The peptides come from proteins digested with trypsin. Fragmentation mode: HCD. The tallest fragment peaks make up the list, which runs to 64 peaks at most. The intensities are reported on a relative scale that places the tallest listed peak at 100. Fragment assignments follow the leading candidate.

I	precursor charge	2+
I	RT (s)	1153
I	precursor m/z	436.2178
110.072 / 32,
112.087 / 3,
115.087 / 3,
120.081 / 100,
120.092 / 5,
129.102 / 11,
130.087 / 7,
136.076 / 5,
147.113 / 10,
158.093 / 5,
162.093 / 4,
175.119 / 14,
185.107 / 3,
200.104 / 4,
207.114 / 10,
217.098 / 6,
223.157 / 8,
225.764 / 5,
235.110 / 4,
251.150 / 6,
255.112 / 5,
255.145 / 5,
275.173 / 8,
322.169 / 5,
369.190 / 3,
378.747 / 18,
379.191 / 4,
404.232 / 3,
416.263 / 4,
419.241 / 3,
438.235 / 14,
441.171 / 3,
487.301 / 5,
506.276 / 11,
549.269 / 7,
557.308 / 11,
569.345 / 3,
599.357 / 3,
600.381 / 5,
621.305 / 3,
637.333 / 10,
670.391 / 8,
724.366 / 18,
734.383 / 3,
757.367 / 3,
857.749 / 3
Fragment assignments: 120.081 -> imm. F | 724.366 -> y7 | 438.235 -> y4 | 129.102 -> y1-H2O | 637.333 -> y6 | 207.114 -> a2 | 147.113 -> y1 | 275.173 -> y3 | 549.269 -> y5-NH3 | 130.087 -> y1-NH3 | 217.098 -> b2-H2O | 136.076 -> imm. Y | 235.110 -> b2 | 200.104 -> AQ internal
Best candidate: FSAQYGAK
Confidence in the match: very high
Modified residues: none | Molecular formula: C40H58N10O12 | Calculated monoisotopic mass: 870.4236 Da | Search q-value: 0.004 | Neutral mass: 870.421 Da
Likely also present: DRLALQR [z=2] - 175.119 -> y1 | 416.263 -> y3 | 487.301 -> y4 | 569.345 -> b5 | 600.381 -> y5